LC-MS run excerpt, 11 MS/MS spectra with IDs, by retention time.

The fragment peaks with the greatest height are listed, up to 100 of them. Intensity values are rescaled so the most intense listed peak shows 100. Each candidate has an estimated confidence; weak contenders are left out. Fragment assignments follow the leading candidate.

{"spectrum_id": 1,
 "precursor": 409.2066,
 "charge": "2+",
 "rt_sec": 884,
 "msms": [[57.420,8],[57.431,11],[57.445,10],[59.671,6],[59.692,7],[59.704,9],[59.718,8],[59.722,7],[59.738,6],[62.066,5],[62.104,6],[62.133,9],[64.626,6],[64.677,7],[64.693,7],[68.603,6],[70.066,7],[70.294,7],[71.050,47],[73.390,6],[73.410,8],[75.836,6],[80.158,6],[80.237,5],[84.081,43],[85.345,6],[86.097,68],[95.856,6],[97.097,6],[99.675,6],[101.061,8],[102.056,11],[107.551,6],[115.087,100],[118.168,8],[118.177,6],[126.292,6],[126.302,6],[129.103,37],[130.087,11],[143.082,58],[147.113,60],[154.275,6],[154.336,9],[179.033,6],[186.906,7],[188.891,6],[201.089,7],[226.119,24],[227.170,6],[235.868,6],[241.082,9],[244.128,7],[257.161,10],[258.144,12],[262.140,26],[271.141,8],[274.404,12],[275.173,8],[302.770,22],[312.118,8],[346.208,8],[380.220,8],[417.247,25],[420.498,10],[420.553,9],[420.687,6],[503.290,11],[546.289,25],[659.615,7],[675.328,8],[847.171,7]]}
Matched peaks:
147.113 → y1
275.173 → y2
346.208 → y3
417.247 → y4
546.289 → y5
675.328 → y6
143.082 → b2
129.103 → y1-H2O
130.087 → y1-NH3
257.161 → y2-H2O
258.144 → y2-NH3
115.087 → a2
244.128 → a3
271.141 → int AAQ
84.081 → imm K-NH3
102.056 → imm E
Putative peptide: AAEEAAQK
Est. probability: 99%

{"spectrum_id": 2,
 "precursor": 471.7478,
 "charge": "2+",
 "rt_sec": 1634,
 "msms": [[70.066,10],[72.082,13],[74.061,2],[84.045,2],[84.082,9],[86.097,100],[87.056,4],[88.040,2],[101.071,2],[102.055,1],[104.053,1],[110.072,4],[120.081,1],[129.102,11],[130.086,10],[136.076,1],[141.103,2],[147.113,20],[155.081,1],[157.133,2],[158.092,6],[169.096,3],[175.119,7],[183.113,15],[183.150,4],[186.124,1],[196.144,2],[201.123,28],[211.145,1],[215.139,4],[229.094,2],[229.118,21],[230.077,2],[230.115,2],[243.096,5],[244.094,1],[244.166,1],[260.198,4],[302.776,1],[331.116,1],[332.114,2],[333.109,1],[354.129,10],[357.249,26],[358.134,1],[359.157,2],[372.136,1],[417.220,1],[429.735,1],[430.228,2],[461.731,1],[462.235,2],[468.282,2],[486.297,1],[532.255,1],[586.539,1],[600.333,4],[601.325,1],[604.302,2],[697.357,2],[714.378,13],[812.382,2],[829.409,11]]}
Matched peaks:
147.113 → y1
260.198 → y2
357.249 → y3
486.297 → y4
600.333 → y5
714.378 → y6
829.409 → y7
229.118 → b2
129.102 → y1-H2O
130.086 → y1-NH3
468.282 → y4-H2O
697.357 → y6-NH3
812.382 → y7-NH3
201.123 → a2
183.150 → int PL-CO
211.145 → int PL
229.094 → int NN
230.077 → int DN
244.094 → int NE
358.134 → int NNE
70.066 → imm P
84.045 → imm E-H2O
84.082 → imm K-NH3
86.097 → imm L/I
87.056 → imm N
88.040 → imm D
102.055 → imm E
Putative peptide: LDNNEPLK
Est. probability: 99%

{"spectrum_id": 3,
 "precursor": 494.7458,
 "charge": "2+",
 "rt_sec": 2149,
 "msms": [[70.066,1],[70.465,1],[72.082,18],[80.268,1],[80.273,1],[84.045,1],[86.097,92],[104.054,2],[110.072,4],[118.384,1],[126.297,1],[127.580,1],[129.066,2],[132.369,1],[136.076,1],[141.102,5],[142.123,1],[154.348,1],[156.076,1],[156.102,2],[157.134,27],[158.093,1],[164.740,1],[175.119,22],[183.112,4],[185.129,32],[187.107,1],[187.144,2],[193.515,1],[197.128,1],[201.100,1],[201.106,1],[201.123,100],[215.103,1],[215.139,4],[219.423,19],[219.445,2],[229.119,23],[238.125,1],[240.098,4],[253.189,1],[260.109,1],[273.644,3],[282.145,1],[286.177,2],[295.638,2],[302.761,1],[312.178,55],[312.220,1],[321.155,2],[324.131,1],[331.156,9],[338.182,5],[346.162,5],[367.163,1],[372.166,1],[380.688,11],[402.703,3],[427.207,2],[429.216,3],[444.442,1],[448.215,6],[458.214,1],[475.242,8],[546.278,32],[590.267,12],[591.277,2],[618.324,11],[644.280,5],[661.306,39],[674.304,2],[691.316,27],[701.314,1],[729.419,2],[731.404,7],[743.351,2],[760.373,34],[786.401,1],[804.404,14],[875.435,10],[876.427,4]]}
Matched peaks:
175.119 → y1
338.182 → y2
475.242 → y3
546.278 → y4
273.644 → y4^2
661.306 → y5
331.156 → y5^2
760.373 → y6
380.688 → y6^2
229.119 → b2
158.093 → y1-NH3
321.155 → y2-NH3
458.214 → y3-NH3
644.280 → y5-NH3
743.351 → y6-NH3
201.123 → a2
187.107 → int VD-CO
215.103 → int VD
324.131 → int DAH
372.166 → int AHY
72.082 → imm V
86.097 → imm L/I
110.072 → imm H
136.076 → imm Y
Putative peptide: DIVDAHYR
Est. probability: 99%

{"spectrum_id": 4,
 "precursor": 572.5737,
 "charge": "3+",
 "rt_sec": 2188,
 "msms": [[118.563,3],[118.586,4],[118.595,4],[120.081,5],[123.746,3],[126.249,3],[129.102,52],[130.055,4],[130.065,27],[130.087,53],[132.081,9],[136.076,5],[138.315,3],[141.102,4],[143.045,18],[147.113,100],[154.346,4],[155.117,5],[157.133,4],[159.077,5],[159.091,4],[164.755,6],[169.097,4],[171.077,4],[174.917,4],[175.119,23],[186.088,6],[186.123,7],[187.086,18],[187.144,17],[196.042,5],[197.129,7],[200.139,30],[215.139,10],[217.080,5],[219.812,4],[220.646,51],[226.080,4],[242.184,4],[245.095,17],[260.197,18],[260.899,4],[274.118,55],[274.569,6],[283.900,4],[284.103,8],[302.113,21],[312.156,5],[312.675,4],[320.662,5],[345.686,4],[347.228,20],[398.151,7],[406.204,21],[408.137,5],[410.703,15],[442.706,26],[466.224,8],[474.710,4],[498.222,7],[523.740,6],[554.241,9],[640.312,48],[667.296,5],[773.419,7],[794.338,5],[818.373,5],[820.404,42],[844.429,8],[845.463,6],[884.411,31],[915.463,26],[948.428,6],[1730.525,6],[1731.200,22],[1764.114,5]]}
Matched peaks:
175.119 → y1
406.204 → y4
640.312 → y6
320.662 → y6^2
884.411 → y8
442.706 → y8^2
302.113 → b2
820.404 → y8-CH4SO
498.222 → y9-H2O^2
284.103 → b2-H2O
274.118 → a2
159.091 → imm W
Putative peptide: DWTDANEPM[Oxidation]PHGSSR
Est. probability: 90%

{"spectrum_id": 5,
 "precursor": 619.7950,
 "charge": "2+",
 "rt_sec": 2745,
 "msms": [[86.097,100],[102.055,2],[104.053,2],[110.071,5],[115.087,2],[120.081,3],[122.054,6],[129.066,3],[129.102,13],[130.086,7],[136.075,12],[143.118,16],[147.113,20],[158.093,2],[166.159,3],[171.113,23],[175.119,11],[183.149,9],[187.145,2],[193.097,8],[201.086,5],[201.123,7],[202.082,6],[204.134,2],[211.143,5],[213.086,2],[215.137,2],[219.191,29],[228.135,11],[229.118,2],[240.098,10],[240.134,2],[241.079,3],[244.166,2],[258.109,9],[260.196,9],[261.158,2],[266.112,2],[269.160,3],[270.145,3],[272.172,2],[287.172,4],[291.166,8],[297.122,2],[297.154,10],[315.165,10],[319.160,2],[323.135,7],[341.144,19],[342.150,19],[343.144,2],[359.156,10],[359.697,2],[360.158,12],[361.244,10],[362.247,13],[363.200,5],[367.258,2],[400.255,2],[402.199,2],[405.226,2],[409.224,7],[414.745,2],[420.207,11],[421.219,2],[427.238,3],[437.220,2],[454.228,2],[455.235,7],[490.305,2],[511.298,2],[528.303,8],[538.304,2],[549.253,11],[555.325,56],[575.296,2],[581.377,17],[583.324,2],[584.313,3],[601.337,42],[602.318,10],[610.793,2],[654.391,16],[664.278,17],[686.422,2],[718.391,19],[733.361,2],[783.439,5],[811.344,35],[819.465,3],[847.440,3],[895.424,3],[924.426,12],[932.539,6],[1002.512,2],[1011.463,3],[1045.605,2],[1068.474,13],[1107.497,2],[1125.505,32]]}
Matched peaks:
147.113 → y1
291.166 → y3
420.207 → y4
549.253 → y5
664.278 → y6
811.344 → y7
924.426 → y8
1011.463 → y9
1068.474 → y10
1125.505 → y11
171.113 → b2
228.135 → b3
315.165 → b4
129.102 → y1-H2O
130.086 → y1-NH3
402.199 → y4-H2O
1107.497 → y11-H2O
297.154 → b4-H2O
143.118 → a2
287.172 → a4
610.793 → p-H2O^2
202.082 → int GGS
86.097 → imm L/I
102.055 → imm E
120.081 → imm F
Putative peptide: IGGSLFDEEGSK
Est. probability: 90%

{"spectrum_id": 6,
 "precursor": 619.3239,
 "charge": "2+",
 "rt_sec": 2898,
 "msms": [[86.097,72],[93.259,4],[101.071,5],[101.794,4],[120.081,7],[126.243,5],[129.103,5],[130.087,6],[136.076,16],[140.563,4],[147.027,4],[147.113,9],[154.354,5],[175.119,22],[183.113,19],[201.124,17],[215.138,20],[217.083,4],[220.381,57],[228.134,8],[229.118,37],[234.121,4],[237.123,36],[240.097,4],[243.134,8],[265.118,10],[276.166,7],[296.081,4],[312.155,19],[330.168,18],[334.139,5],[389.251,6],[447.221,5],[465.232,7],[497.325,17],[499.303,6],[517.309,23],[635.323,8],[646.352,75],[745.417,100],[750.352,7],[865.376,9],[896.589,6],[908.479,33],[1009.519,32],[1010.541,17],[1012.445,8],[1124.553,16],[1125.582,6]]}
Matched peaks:
175.119 → y1
276.166 → y2
389.251 → y3
517.309 → y4
646.352 → y5
745.417 → y6
908.479 → y7
1009.519 → y8
1124.553 → y9
229.118 → b2
330.168 → b3
499.303 → y4-H2O
312.155 → b3-H2O
201.124 → a2
215.138 → int IT
217.083 → int DT
237.123 → int TY-CO
265.118 → int TY
86.097 → imm L/I
101.071 → imm Q
136.076 → imm Y
Putative peptide: LDTYVEQITR
Est. probability: 99%
Probable co-eluting peptide: LNFDDNAQFR/2 at m/z 620.29, with b2 228.134, y5 635.323, y6 750.352, y7 865.376, y8 1012.445

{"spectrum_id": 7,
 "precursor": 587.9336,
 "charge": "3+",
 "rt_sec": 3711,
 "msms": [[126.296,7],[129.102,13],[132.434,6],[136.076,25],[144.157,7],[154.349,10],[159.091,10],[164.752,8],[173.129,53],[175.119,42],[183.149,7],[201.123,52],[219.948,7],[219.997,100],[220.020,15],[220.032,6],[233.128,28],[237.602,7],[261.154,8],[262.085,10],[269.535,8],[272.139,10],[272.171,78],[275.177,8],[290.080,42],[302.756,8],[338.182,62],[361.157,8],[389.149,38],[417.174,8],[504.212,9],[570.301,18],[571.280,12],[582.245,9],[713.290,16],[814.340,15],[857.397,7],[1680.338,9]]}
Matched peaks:
175.119 → y1
338.182 → y2
582.245 → y4
713.290 → y5
814.340 → y6
201.123 → b2
173.129 → a2
504.212 → int PYDQ
136.076 → imm Y
Putative peptide: SLLPYDQMTMEDYR
Est. probability: 90%

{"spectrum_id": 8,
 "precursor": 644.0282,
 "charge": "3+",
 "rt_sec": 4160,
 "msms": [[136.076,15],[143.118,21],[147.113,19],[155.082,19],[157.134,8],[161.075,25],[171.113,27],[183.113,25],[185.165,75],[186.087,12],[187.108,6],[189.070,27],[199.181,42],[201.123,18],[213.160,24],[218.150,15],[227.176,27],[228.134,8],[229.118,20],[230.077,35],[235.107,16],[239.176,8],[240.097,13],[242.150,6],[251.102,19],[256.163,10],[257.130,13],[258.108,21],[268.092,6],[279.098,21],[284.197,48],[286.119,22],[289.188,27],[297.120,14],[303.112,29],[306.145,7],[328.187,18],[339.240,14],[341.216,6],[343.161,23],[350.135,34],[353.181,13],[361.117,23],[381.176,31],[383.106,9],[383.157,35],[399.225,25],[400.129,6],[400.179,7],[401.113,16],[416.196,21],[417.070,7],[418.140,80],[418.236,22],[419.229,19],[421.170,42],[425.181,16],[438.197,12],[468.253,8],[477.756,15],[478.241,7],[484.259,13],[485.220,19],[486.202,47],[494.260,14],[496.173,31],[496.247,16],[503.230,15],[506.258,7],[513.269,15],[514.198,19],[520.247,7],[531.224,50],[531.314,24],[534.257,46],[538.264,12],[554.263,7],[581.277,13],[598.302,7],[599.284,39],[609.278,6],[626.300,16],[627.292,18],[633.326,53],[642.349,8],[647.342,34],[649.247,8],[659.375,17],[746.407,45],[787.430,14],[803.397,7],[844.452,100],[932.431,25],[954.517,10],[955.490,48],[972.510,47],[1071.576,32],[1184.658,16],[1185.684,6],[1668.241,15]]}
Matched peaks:
147.113 → y1
218.150 → y2
289.188 → y3
531.314 → y5
659.375 → y6
787.430 → y7
844.452 → y8
972.510 → y9
1071.576 → y10
1184.658 → y11
213.160 → b2
328.187 → b3
633.326 → b6
746.407 → b7
201.123 → y2-NH3
642.349 → y6-NH3
955.490 → y9-NH3
477.756 → y9-H2O^2
478.241 → y9-NH3^2
185.165 → a2
256.163 → int AAL
306.145 → int YAA
341.216 → int LVQ
350.135 → int DYA
419.229 → int YAAL
421.170 → int DYAA
136.076 → imm Y
Putative peptide: VIDYAALLVQGQQLEAAK
Est. probability: 99%

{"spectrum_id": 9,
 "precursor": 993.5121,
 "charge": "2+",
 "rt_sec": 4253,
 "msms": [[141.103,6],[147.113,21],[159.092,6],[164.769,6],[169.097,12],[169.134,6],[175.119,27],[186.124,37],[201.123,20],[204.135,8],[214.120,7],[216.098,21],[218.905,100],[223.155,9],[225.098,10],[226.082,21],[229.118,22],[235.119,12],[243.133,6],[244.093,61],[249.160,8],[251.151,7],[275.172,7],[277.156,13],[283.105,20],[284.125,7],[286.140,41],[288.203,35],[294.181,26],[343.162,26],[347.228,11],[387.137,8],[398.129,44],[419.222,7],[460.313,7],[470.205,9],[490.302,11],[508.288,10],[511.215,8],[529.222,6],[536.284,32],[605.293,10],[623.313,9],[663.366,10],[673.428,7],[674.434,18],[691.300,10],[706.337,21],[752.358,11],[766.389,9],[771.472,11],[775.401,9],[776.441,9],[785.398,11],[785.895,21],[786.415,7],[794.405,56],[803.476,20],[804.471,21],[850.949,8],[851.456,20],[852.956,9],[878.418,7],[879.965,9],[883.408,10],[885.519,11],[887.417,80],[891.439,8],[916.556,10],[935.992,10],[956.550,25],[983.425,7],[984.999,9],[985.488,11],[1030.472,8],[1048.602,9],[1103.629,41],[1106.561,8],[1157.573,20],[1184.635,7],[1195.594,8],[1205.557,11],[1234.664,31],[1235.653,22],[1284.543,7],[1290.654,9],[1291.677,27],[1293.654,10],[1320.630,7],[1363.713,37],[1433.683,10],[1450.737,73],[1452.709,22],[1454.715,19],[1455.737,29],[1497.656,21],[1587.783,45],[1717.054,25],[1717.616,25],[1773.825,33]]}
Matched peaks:
175.119 → y1
771.472 → y7
885.519 → y8
956.550 → y9
1103.629 → y10
1234.664 → y11
1363.713 → y12
1450.737 → y13
1587.783 → y14
794.405 → y14^2
850.949 → y15^2
935.992 → y17^2
229.118 → b2
286.140 → b3
536.284 → b5
623.313 → b6
752.358 → b7
883.408 → b8
1030.472 → b9
1433.683 → y13-NH3
785.398 → y14-H2O^2
785.895 → y14-NH3^2
605.293 → b6-H2O
1452.709 → b14-H2O
201.123 → a2
508.288 → a5
984.999 → p-NH3^2
Putative peptide: DLGIHSEMFANGVVELVR
Est. probability: 99%

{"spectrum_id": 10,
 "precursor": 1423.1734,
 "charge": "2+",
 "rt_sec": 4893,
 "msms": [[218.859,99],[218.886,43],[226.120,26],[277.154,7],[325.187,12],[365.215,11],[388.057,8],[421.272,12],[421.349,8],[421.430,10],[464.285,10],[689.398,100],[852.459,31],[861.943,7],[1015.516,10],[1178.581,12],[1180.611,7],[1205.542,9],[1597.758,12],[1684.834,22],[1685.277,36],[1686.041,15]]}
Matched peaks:
365.215 → y3
464.285 → y4
689.398 → y6
852.459 → y7
1015.516 → y8
1178.581 → y9
1597.758 → y13
277.154 → b2
325.187 → int PQV
Putative peptide: LYFDM[Oxidation]GTLYQSFANYYYPQVFAK
Est. probability: 90%

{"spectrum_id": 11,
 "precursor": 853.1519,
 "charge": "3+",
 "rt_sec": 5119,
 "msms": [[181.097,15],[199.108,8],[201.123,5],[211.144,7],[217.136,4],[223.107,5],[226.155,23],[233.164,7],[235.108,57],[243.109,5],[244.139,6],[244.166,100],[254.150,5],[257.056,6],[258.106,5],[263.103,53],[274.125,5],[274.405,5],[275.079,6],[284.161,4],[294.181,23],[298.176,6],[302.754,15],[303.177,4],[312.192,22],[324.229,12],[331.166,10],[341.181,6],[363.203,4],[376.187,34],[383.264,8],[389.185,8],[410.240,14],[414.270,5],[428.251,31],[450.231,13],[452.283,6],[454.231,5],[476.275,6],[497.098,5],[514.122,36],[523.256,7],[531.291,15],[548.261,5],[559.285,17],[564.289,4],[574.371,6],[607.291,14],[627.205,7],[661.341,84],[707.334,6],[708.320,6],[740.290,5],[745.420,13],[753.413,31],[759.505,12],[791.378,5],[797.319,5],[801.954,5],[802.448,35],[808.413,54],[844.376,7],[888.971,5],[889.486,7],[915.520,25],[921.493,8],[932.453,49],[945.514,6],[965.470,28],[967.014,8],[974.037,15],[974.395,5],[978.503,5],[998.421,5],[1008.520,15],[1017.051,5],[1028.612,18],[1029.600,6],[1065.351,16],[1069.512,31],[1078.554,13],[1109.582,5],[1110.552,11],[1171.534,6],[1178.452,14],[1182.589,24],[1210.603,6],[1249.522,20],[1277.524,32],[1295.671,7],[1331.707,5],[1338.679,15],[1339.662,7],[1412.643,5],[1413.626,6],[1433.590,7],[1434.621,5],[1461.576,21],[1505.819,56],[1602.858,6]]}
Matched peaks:
607.291 → y5
932.453 → y8
1069.512 → y9
1182.589 → y10
1295.671 → y11
1505.819 → y13
753.413 → y13^2
888.971 → y16^2
945.514 → y17^2
974.037 → y18^2
201.123 → b2
298.176 → b3
Putative peptide: TVPTLVGLASIPLIIHPIDSMVDR
Est. probability: 90%

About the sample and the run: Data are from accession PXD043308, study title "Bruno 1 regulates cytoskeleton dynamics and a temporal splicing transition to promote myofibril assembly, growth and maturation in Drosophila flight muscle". Origin (species): Drosophila melanogaster. Recorded for this sample: material: flight muscle. Protein cleavage by trypsin. MS2 spectra: HCD, acquired on Q Exactive HF.